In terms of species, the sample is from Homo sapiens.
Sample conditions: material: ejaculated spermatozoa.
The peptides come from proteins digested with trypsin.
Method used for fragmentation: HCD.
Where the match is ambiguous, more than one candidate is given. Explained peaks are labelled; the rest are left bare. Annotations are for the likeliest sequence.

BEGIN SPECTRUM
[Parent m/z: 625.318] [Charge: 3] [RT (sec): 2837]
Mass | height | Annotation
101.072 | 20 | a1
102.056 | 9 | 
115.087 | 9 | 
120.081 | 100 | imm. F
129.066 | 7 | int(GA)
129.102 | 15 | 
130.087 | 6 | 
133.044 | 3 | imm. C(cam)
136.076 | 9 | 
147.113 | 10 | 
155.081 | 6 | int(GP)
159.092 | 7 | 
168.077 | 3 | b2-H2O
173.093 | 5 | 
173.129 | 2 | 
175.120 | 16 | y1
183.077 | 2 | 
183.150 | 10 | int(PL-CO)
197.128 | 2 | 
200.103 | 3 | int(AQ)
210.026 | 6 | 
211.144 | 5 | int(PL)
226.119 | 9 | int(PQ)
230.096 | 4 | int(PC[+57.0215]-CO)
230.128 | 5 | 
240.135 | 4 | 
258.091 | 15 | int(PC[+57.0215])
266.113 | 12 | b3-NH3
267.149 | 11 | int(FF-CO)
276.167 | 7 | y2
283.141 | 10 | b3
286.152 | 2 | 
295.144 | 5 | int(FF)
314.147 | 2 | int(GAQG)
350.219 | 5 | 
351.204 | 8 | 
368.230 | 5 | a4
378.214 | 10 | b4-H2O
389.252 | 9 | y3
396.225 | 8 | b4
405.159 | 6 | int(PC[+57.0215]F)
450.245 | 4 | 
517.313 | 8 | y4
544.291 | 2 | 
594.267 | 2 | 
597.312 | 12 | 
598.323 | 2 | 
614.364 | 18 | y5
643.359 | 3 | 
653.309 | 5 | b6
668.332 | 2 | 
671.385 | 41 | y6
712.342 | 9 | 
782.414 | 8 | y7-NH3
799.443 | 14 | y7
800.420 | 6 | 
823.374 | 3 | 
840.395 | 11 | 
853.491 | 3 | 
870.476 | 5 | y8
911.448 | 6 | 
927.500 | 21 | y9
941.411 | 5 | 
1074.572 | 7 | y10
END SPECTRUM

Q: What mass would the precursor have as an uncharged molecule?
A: M = (m/z − 1.00728) × 3 = 1872.932 Da.

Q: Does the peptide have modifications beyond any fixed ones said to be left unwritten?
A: Yes - carbamidomethylation on C6.

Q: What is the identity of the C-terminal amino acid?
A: Residue: arginine (R).

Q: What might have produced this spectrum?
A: QGPLPC[+57.0215]FFGAQGPQITR
Posterior probability: 99%
Could also be: none close